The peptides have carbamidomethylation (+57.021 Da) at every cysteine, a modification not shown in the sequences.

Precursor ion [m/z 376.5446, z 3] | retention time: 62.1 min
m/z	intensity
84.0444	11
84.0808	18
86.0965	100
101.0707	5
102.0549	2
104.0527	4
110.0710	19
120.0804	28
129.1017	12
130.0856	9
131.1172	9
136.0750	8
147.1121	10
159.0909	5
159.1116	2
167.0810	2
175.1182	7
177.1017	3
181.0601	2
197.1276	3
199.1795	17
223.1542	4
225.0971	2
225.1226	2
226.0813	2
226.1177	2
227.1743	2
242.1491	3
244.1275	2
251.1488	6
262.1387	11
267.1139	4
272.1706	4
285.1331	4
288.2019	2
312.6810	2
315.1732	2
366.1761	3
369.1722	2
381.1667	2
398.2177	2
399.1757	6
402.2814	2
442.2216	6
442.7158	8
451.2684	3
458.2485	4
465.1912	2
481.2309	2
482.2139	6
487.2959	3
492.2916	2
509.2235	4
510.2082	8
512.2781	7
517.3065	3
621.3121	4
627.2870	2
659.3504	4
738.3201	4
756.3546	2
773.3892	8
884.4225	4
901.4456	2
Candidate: LLQNFHIDK
P(correct): 99%
Modified residues: none | Formula: C52H82N14O14 | Monoisotopic mass: 1126.6135 Da | Precursor mass error: -1.3 ppm | Intensity explained: 73% | Bonds covered: 6 of 8 | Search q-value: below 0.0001 | Organism: Mytilus edulis | Measured neutral mass: 1126.612 Da
Interpreted peaks:
84.0444	11	imm Q-NH3
84.0808	18	imm K-NH3
86.0965	100	imm L/I
101.0707	5	imm Q
102.0549	2	?
104.0527	4	?
110.0710	19	imm H
120.0804	28	imm F
129.1017	12	y1-H2O
130.0856	9	y1-NH3
131.1172	9	?
136.0750	8	?
147.1121	10	y1
159.0909	5	?
159.1116	2	?
167.0810	2	?
175.1182	7	?
177.1017	3	?
181.0601	2	?
197.1276	3	?
199.1795	17	a2
223.1542	4	internal-HI-CO
225.0971	2	?
225.1226	2	?
226.0813	2	?
226.1177	2	?
227.1743	2	b2
242.1491	3	internal-LQ
244.1275	2	y2-H2O
251.1488	6	internal-HI
262.1387	11	y2
267.1139	4	?
272.1706	4	?
285.1331	4	internal-FH
288.2019	2	?
312.6810	2	?
315.1732	2	?
366.1761	3	internal-HID
369.1722	2	?
381.1667	2	?
398.2177	2	internal-FHI
399.1757	6	internal-NFH
402.2814	2	?
442.2216	6	y7-H2O++
442.7158	8	y7-NH3++
451.2684	3	b4-H2O
458.2485	4	?
465.1912	2	?
481.2309	2	?
482.2139	6	?
487.2959	3	?
492.2916	2	?
509.2235	4	?
510.2082	8	?
512.2781	7	y4
517.3065	3	?
621.3121	4	?
627.2870	2	?
659.3504	4	y5
738.3201	4	?
756.3546	2	?
773.3892	8	y6
884.4225	4	y7-NH3
901.4456	2	y7

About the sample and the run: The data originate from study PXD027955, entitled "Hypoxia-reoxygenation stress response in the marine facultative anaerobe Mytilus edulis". The specimen is from Mytilus edulis. Conditions of this sample: material: digestive gland mitochondria; extract: phosphoprotein enrichment; treatment: hypoxia-reoxygenation (10 min anoxia, 15 min reoxygenation). The enzyme used for digestion was trypsin. Tandem mass spectra were obtained on Q Exactive.